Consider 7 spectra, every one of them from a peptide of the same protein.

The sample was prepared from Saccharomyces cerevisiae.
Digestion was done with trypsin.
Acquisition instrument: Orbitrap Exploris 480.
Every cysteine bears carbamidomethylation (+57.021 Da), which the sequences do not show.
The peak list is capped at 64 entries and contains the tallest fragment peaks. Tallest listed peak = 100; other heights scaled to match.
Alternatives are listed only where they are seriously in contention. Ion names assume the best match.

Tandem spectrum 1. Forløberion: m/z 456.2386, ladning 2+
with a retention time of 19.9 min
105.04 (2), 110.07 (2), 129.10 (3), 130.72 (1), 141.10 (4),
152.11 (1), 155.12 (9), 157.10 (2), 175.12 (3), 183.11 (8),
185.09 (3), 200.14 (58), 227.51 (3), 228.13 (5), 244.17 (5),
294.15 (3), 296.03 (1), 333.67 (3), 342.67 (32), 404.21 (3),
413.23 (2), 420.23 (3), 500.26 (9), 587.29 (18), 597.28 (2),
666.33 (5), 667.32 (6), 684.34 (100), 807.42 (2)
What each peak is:
| m/z | ion |
|---|---|
| 110.07 | immonium H |
| 157.10 | int(PS-CO) |
| 175.12 | y1 |
| 185.09 | int(PS) |
| 200.14 | a2 |
| 228.13 | b2 |
| 294.15 | y5^2 |
| 333.67 | y6-H2O^2 |
| 342.67 | y6^2 |
| 413.23 | y3 |
| 500.26 | y4 |
| 587.29 | y5 |
| 666.33 | y6-H2O |
| 667.32 | y6-NH3 |
| 684.34 | y6 |
Proposed sequence: NIPSSHTR
Certainty: 99%

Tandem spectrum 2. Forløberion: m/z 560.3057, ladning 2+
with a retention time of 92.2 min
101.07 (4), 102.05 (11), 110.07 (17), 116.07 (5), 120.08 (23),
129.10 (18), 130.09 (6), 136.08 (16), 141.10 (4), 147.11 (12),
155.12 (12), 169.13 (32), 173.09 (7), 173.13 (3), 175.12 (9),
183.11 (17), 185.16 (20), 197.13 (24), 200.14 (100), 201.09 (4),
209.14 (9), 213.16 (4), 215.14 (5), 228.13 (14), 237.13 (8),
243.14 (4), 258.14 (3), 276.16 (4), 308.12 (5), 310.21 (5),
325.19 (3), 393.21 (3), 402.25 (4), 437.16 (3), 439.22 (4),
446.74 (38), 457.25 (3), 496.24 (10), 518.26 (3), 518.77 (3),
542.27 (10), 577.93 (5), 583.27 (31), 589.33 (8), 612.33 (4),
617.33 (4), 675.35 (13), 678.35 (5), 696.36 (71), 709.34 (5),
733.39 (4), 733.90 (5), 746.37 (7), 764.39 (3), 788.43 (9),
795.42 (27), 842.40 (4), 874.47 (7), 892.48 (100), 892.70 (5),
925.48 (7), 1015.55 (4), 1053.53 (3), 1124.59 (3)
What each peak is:
| m/z | ion |
|---|---|
| 102.05 | immonium E |
| 129.10 | y1-H2O |
| 130.09 | y1-NH3 |
| 136.08 | immonium Y |
| 147.11 | y1 |
| 169.13 | int(PV-CO) |
| 185.16 | int(VL-CO) |
| 197.13 | int(PV) |
| 200.14 | a2 |
| 213.16 | int(VL) |
| 228.13 | b2 |
| 258.14 | y2-H2O |
| 276.16 | y2 |
| 308.12 | int(SGY) |
| 310.21 | int(LPV) |
| 325.19 | b3 |
| 439.22 | y3 |
| 446.74 | y8^2 |
| 496.24 | y4 |
| 583.27 | y5 |
| 617.33 | int(PVLSGY) |
| 678.35 | y6-H2O |
| 696.36 | y6 |
| 795.42 | y7 |
| 874.47 | y8-H2O |
| 892.48 | y8 |
Proposed sequence: NLPVLSGYEK
Certainty: 99%

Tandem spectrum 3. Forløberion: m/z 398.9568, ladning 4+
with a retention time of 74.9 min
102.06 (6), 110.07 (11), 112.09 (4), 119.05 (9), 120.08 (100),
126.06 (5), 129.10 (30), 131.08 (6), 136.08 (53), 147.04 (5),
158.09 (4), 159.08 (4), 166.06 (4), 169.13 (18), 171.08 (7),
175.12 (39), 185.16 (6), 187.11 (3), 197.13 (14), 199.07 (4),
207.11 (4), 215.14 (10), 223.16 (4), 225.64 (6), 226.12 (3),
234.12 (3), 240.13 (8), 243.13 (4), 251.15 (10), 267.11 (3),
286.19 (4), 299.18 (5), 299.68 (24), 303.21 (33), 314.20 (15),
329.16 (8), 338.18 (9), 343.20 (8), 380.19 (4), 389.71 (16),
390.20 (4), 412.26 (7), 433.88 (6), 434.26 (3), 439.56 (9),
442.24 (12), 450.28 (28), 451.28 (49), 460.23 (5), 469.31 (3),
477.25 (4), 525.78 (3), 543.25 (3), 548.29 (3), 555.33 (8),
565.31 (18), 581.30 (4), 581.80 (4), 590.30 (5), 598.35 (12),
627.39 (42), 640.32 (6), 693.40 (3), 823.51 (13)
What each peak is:
| m/z | ion |
|---|---|
| 102.06 | immonium E |
| 110.07 | immonium H |
| 112.09 | immonium R-NH3 |
| 136.08 | immonium Y |
| 158.09 | y1-NH3 |
| 175.12 | y1 |
| 338.18 | y2 |
| 380.19 | int(LHE) |
| 439.56 | y10^3 |
| 460.23 | y7-H2O^2 |
| 477.25 | y11^3 |
| 525.78 | y8^2 |
| 543.25 | b4 |
| 548.29 | y4-NH3 |
| 565.31 | y4 |
| 581.30 | y9-H2O^2 |
| 581.80 | y9-NH3^2 |
| 590.30 | y9^2 |
| 693.40 | y5 |
Proposed sequence: YLHELEDKNLYR
Certainty: 99%

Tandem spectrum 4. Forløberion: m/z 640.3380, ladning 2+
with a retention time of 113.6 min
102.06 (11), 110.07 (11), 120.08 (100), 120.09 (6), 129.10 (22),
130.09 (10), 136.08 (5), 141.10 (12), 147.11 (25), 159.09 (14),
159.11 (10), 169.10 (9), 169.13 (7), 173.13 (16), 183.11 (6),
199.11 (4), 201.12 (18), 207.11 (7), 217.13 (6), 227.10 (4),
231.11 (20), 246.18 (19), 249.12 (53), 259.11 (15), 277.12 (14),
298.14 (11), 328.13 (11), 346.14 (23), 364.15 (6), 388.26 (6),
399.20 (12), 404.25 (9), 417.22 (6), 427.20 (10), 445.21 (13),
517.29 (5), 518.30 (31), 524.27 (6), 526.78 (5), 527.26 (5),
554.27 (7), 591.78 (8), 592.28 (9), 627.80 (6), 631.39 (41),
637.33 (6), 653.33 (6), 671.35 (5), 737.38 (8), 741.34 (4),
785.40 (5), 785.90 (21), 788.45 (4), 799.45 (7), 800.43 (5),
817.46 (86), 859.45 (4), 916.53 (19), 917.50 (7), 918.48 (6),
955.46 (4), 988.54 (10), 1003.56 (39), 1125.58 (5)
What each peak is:
| m/z | ion |
|---|---|
| 102.06 | a1 |
| 120.08 | immonium F |
| 129.10 | y1-H2O |
| 130.09 | y1-NH3 |
| 147.11 | y1 |
| 159.09 | immonium W |
| 173.13 | int(TV-CO) |
| 183.11 | int(TV-H2O) |
| 201.12 | int(TV) |
| 246.18 | y2 |
| 249.12 | a2 |
| 259.11 | b2-H2O |
| 277.12 | b2 |
| 346.14 | b3-H2O |
| 364.15 | b3 |
| 404.25 | y4 |
| 445.21 | b4-H2O |
| 518.30 | y5 |
| 631.39 | y6 |
| 799.45 | y7-H2O |
| 800.43 | y7-NH3 |
| 817.46 | y7 |
| 916.53 | y8 |
| 1003.56 | y9 |
Proposed sequence: EFSVWLNGTVK
Certainty: 99%

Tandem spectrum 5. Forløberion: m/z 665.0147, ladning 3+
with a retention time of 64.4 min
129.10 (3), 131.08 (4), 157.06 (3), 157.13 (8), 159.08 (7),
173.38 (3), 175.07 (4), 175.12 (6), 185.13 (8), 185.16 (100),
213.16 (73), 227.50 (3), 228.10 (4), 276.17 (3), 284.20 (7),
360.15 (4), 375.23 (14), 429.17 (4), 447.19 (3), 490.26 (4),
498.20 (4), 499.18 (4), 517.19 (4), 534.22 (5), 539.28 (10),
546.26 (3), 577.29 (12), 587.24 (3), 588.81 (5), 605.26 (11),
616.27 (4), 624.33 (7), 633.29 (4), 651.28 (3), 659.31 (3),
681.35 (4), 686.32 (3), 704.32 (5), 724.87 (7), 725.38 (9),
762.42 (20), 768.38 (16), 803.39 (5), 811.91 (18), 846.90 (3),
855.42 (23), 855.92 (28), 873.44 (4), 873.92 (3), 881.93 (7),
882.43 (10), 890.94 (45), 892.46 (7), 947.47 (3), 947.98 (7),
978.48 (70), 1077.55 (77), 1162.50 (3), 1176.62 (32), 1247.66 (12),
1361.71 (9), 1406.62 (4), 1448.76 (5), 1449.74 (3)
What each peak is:
| m/z | ion |
|---|---|
| 131.08 | int(AS-CO) |
| 157.06 | int(SS-H2O) |
| 157.13 | int(LA-CO) |
| 159.08 | int(AS) |
| 175.07 | int(SS) |
| 175.12 | y1 |
| 185.13 | int(LA) |
| 185.16 | a2 |
| 213.16 | b2 |
| 284.20 | b3 |
| 360.15 | int(SSNA) |
| 375.23 | y3 |
| 490.26 | y4 |
| 539.28 | y10^2 |
| 577.29 | y5 |
| 588.81 | y11^2 |
| 624.33 | y12^2 |
| 681.35 | y13^2 |
| 724.87 | y14^2 |
| 762.42 | y7 |
| 768.38 | y15^2 |
| 803.39 | y16-NH3^2 |
| 811.91 | y16^2 |
| 846.90 | y17-NH3^2 |
| 855.42 | y17^2 |
| 855.92 | y17^2 M+1 |
| 873.44 | y8-H2O |
| 881.93 | y18-H2O^2 |
| 882.43 | y18-NH3^2 |
| 890.94 | y18^2 |
| 947.47 | y19^2 |
| 947.98 | y19^2 M+1 |
| 978.48 | y9 |
| 1077.55 | y10 |
| 1176.62 | y11 |
| 1247.66 | y12 |
| 1361.71 | y13 |
Proposed sequence: VLASSSSNAVVSEGKSDSLR
Certainty: 90%

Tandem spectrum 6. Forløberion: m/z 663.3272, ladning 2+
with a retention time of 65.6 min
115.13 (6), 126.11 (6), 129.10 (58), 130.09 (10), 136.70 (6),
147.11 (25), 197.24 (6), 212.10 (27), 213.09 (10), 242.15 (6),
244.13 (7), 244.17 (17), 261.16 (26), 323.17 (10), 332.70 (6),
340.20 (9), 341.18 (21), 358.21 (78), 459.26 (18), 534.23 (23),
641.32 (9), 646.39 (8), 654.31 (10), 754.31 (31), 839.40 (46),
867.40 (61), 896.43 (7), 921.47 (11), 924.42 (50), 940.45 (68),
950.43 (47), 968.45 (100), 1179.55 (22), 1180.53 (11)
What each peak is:
| m/z | ion |
|---|---|
| 129.10 | y1-H2O |
| 130.09 | y1-NH3 |
| 147.11 | y1 |
| 212.10 | int(PN) |
| 244.13 | y2-NH3 |
| 261.16 | y2 |
| 340.20 | y3-H2O |
| 341.18 | y3-NH3 |
| 358.21 | y3 |
| 459.26 | y4 |
| 534.23 | b4 |
| 754.31 | b6 |
| 839.40 | a7 |
| 867.40 | b7 |
| 940.45 | a8 |
| 950.43 | b8-H2O |
| 968.45 | b8 |
| 1179.55 | b10 |
Proposed sequence: FRDDYGITPNK
Certainty: 99%

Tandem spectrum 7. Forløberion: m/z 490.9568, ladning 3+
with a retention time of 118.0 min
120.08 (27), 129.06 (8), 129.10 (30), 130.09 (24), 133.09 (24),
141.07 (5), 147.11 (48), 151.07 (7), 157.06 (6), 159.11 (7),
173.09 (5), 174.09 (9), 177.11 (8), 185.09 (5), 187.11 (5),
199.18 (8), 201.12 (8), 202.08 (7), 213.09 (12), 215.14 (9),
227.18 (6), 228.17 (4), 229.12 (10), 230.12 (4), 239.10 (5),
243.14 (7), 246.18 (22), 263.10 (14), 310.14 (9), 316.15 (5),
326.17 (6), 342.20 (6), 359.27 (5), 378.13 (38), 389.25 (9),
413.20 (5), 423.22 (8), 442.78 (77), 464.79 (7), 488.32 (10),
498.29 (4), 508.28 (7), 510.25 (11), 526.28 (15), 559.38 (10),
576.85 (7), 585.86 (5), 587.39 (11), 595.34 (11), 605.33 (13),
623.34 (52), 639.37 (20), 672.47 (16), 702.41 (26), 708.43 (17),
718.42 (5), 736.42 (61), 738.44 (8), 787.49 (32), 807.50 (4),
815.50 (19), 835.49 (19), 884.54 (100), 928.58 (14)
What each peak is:
| m/z | ion |
|---|---|
| 129.10 | y1-H2O |
| 130.09 | y1-NH3 |
| 147.11 | y1 |
| 174.09 | a2 |
| 202.08 | b2 |
| 389.25 | y3 |
| 464.79 | y8^2 |
| 488.32 | y4 |
| 576.85 | y10-H2O^2 |
| 585.86 | y10^2 |
| 587.39 | y5 |
| 702.41 | y6 |
| 815.50 | y7 |
| 928.58 | y8 |
Proposed sequence: NSVEILLDVVNKK
Certainty: 99%

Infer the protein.
Mitochondrial 15S rRNA processing factor CCM1 (CCM1, P48237).

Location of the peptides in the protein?
EFSVWLNGTVK (183-193), FRDDYGITPNK (310-320), VLASSSSNAVVSEGKSDSLR (401-420), YLHELEDKNLYR (426-437), NLPVLSGYEK (516-525), NIPSSHTR (689-696), NSVEILLDVVNKK (837-849).

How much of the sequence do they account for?
85/864 residues (10%).